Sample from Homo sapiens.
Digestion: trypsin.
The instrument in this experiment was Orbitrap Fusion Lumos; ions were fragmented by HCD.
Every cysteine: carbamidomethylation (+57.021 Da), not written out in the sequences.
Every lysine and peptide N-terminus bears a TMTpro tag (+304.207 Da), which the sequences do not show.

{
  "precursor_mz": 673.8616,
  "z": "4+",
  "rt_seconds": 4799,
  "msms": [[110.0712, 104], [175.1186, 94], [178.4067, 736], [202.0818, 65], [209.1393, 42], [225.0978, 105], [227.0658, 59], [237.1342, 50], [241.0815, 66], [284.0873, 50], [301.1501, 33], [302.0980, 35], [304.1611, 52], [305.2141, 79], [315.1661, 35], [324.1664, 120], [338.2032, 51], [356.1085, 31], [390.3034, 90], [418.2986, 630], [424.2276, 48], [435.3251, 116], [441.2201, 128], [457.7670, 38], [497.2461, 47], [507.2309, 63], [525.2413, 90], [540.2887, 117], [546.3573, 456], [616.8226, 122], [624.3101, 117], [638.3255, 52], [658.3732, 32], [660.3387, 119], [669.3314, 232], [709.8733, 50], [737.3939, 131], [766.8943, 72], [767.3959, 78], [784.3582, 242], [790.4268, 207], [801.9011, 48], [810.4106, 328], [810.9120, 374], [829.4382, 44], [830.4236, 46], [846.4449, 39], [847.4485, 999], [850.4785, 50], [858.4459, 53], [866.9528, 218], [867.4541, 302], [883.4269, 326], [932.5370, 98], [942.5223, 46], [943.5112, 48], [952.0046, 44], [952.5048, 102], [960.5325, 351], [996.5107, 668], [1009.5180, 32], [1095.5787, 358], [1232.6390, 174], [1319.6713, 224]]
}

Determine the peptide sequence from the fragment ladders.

The uncharged mass of the precursor at m/z 673.8616 (4+) is 2691.417 Da.

y series from the C-terminal end, starting value H2O + H+ (19.018):
y1 175.1186: +156.1008 = R
y2 304.1611: +129.0425 = E
y3 441.2201: +137.0590 = H
y4 540.2887: +99.0686 = V
y5 669.3314: +129.0427 = E
y6 784.3582: +115.0268 = D
y7 883.4269: +99.0687 = V
y8 996.5107: +113.0838 = L/I
y9 1095.5787: +99.0680 = V
y10 1232.6390: +137.0603 = H
y11 1319.6713: +87.0323 = S
The last y ion falls 1372.75 short of MH+, which corresponds to a stretch that the mass alone does not identify

In the b series, reading runs from the N-terminus and begins at a proton (1.007):
b1 418.2986: +417.2913 = L/I with the terminal +304.21
b2 546.3573: +128.0587 = Q
b4 790.4268: +244.0695 = a gap that may be D + E, or M(+15.99) + P (this step gives no order)
b5 847.4485: +57.0217 = G
b6 960.5325: +113.0840 = L/I

b 960.5325 plus y 1319.6713 differs from the neutral mass plus two protons by 413.23 = a stretch that the mass alone does not identify

So far the sequence reads LQ<244.0695>GL<413.23>SHVLVDEVHER, with masses in place of the unread parts. Each L may be isoleucine.

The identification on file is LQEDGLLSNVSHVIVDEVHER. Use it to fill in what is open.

ED weighs 244.070, for the gap of 244.0695.
LSNV weighs 413.227, for the gap of 413.23.
The whole peptide comes to 2691.415 Da, against 2691.417 measured.

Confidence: near certain
Peak annotations:
* 110.0712 = imm H
* 175.1186 = y1
* 202.0818 = internal SN
* 209.1393 = internal HV-CO
* 225.0978 = internal SH
* 237.1342 = internal HV
* 284.0873 = internal EDG-H2O
* 301.1501 = internal SNV
* 302.0980 = internal EDG
* 304.1611 = y2
* 305.2141 = tag ion
* 315.1661 = internal LSN
* 324.1664 = internal VSH
* 390.3034 = a1
* 418.2986 = b1
* 441.2201 = y3
* 540.2887 = y4
* 546.3573 = b2
* 616.8226 = y10++
* 658.3732 = b3-NH3
* 660.3387 = y11++
* 669.3314 = y5
* 709.8733 = y12++
* 766.8943 = y13++
* 767.3959 = y13++ iso1
* 784.3582 = y6
* 790.4268 = b4
* 801.9011 = y14-NH3++
* 810.4106 = y14++
* 810.9120 = y14++ iso1
* 829.4382 = b5-H2O
* 830.4236 = b5-NH3
* 847.4485 = b5
* 858.4459 = y15-NH3++
* 866.9528 = y15++
* 867.4541 = y15++ iso1
* 883.4269 = y7
* 932.5370 = a6
* 942.5223 = b6-H2O
* 943.5112 = b6-NH3
* 952.0046 = y17++
* 960.5325 = b6
* 996.5107 = y8
* 1009.5180 = y18++
* 1095.5787 = y9
* 1232.6390 = y10
* 1319.6713 = y11